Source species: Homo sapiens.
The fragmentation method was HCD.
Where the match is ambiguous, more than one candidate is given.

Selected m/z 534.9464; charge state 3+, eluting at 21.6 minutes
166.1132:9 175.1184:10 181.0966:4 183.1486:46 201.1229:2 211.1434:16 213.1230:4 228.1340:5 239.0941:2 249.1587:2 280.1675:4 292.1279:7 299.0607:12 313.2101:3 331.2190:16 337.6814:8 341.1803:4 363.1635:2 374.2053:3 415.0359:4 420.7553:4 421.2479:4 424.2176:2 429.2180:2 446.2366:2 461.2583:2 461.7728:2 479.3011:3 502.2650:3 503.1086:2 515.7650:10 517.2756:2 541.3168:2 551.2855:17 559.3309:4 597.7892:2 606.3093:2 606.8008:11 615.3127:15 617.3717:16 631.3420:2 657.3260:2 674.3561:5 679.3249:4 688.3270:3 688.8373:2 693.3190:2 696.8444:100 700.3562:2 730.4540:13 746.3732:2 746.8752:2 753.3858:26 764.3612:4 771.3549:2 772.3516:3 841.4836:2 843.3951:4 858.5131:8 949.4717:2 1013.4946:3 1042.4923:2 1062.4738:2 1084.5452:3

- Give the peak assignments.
  175.12 → y1 +R
331.22 → y2 +R
166.11 → y2++
559.33 → y4 +ID
280.17 → y4++
674.36 → y5 +D
337.68 → y5++
515.77 → y9++
551.29 → y10++ +A
615.31 → y11++ +Q
696.84 → y12++ +Y
753.39 → y13++ +I
211.14 → b2 +PI
374.21 → b3 +Y
502.27 → b4 +Q
313.21 → y2-H2O
429.22 → y3-NH3
541.32 → y4-H2O
657.33 → y5-NH3
772.35 → y6-NH3
843.40 → y7-NH3
1013.49 → y9-NH3
606.31 → y11-H2O++
606.80 → y11-NH3++
688.33 → y12-NH3++
183.15 → a2
292.13 → int(YQ)
363.16 → int(YQA)

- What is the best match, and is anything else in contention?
  PIYQAGLADDIDRR
Reliability: 0.99